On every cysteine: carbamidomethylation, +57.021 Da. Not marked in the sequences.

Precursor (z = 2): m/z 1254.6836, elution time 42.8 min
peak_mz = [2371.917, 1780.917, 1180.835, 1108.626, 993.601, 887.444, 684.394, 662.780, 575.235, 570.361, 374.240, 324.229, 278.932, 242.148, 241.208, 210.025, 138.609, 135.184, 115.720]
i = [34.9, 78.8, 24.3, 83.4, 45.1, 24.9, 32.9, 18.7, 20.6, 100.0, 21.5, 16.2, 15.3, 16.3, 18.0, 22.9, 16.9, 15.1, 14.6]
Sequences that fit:
1) FGTPLLVEDVESIDPVLNPVLNK (confidence 0.90)
Formula: C115H186N26O36 | Calculated monoisotopic mass: 2507.3523 Da | Explained intensity: 58% | Bonds covered: 6 of 22 | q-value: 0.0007 | Taxon: Acanthamoeba castellanii | Observed mass: 2507.353 Da | Residues whose order the peaks leave open: F1-V7, E8-I13, P15-L17, P19-V20, L21-K23
Ion assignments:
374.240 y_3
570.361 y_5
684.394 y_6
993.601 y_9
1108.626 y_10
1780.917 y_16

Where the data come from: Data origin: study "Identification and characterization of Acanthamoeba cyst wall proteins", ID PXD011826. The sample was obtained from Acanthamoeba castellanii str. Neff. Sample details: strain: Neff; material: purified mature cyst walls. Digestion of the proteins employed trypsin.